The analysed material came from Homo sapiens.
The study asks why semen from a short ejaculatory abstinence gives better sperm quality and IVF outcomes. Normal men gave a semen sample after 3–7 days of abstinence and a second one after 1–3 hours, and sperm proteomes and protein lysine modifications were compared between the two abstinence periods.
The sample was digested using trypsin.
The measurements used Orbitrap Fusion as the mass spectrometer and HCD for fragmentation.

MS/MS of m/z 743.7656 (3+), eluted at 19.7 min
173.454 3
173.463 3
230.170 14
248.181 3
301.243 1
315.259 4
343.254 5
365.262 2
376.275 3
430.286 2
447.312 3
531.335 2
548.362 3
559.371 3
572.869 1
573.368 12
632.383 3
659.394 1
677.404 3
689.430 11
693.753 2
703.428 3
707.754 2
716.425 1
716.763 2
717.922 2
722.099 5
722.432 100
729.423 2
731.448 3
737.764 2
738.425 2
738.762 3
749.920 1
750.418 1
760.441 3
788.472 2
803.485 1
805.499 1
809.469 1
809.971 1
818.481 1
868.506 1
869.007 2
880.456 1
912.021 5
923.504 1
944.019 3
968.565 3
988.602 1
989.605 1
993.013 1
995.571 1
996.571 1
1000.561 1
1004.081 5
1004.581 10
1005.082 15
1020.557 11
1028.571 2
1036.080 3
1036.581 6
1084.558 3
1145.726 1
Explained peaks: 376.28 y_1 +K(+229.16); 447.31 y_2 +A; 548.36 y_3 +T; 677.40 y_4 +E; 1084.56 y_7 +PYM(+15.99); 749.92 y_9++ +GK(+229.16); 944.02 y_13++; 343.25 b_1 +(+229.16)-I; 430.29 b_2 +S; 531.34 b_3 +T; 632.38 b_4 +T; 731.45 b_5 +V; 788.47 b_6 +G; 1145.73 b_7 +K(+229.16); 573.37 b_7++; 703.43 b_9++ +PY; 659.39 y_4-H2O; 760.44 y_5-CH4SO; 923.50 y_6-CH4SO; 1020.56 y_7-CH4SO; 717.92 y_9-CH4SO++; 912.02 y_13-CH4SO++; 315.26 a_1; 722.43 parent-CH4SO+++; 737.76 parent-H2O+++; 230.17 intact tag; 750.42 y_9++ M+1
Proposed peptides:
- (+229.16)-ISTTVGK(+229.16)PYM(+15.99)ETAK(+229.16) | near certain
Calculated monoisotopic mass: 2228.2695 Da
Intensity explained: 64%
Bond coverage: 12 of 13
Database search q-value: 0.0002
Protein: Actin-like protein 7A (ACTL7A, Q9Y615)
Location: 95-108